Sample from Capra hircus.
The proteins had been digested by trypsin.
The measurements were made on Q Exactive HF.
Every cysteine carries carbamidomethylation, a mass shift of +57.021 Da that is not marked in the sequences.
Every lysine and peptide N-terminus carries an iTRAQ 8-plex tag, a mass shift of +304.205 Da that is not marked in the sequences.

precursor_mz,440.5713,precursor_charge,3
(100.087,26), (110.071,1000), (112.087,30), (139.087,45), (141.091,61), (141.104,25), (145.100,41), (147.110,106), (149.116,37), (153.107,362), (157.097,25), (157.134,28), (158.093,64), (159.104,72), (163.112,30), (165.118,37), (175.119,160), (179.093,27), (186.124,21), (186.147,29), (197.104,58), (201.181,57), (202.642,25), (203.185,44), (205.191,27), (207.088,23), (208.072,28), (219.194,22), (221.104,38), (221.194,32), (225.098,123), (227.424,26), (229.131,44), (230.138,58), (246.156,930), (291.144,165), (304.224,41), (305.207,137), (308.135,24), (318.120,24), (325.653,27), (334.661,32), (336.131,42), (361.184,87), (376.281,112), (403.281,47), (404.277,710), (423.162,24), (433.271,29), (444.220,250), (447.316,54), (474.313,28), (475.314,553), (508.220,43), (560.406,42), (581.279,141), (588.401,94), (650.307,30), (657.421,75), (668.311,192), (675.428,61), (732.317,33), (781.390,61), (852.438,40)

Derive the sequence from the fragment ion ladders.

With a charge of 3+, the precursor at m/z 440.5713 amounts to 1318.692 Da as a neutral molecule.

y series (read from the C-terminus; start 19.018, water plus a proton):
y1 175.119: +156.101 = R
y2 246.156: +71.037 = A
y3 361.184: +115.028 = D
y4 508.220: +147.036 = M(+15.99)
y6 732.317: +224.097 = a gap (could be H + S, in either order)
Delta mass, final y ion to intact peptide (MH+): 587.38 = a stretch of undetermined residues

Stepping through the b ions from the N-terminus, beginning from a proton (1.007):
b1 404.277: +403.270 = V with the terminal +304.21
b2 475.314: +71.037 = A
b3 588.401: +113.087 = L/I
b4 675.428: +87.027 = S

The complement of y 508.220 lies 137.06 from b 675.428: H

Peptide matched to the spectrum: VALSHM[Oxidation]DAR, computed mass 1318.697 Da. The mass differences alone cannot distinguish L from I.

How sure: very strong
Marked peaks: imm(H) at 110.071 | imm(R-NH3) at 112.087 | y1-NH3 at 158.093 | y1 at 175.119 | internal-SH-CO at 197.104 | internal-SH-H2O at 207.088 | internal-SH at 225.098 | y2-NH3 at 229.131 | y2 at 246.156 | y3 at 361.184 | a1 at 376.281 | b1 at 404.277 | y4-CH4SO at 444.220 | a2 at 447.316 | b2 at 475.314 | y4 at 508.220 | a3 at 560.406 | y5-CH4SO at 581.279 | b3 at 588.401 | b4-H2O at 657.421 | y6-CH4SO at 668.311 | b4 at 675.428 | y6 at 732.317 | y7-CH4SO at 781.390 | y8-CH4SO at 852.438